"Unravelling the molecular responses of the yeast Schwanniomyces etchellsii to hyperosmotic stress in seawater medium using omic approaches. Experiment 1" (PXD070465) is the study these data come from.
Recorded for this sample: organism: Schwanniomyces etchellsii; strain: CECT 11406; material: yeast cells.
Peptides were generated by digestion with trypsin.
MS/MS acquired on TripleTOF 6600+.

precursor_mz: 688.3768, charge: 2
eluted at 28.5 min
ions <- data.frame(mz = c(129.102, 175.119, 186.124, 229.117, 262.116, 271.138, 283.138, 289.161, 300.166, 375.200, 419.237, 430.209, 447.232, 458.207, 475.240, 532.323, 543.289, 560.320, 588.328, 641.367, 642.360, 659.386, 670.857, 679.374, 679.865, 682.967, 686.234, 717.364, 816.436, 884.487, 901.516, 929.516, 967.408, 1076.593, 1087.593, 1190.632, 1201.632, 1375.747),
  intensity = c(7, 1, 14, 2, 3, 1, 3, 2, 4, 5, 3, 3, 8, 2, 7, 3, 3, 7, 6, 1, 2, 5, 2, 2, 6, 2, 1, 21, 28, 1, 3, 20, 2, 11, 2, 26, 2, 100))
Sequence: GKNFLVELWNR
Confidence in the match: 0.99
Other contenders: none found
Elemental formula: C64H98N18O16
Calculated monoisotopic mass: 1374.7408 Da
Precursor mass error: -1.3 ppm
Matched intensity: 95%
Backbone bonds with an ion: 9 of 10
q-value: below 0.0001
Residues the ladder does not order: G1-K2
Marked peaks:
y1 175.119
b2 186.124
int VE 229.117
int NF 262.116
b3-NH3 283.138
y2 289.161
b3 300.166
int NFL 375.200
a4 419.237
b4-NH3 430.209
b4 447.232
y3-NH3 458.207
y3 475.240
a5 532.323
b5-NH3 543.289
b5 560.320
y4 588.328
b6-H2O 641.367
b6-NH3 642.360
b6 659.386
precursor-H2O++ 679.374
precursor-NH3++ 679.865
y5 717.364
y6 816.436
b8-NH3 884.487
b8 901.516
y7 929.516
y8 1076.593
b9 1087.593
y9 1190.632
b10 1201.632
precursor 1375.747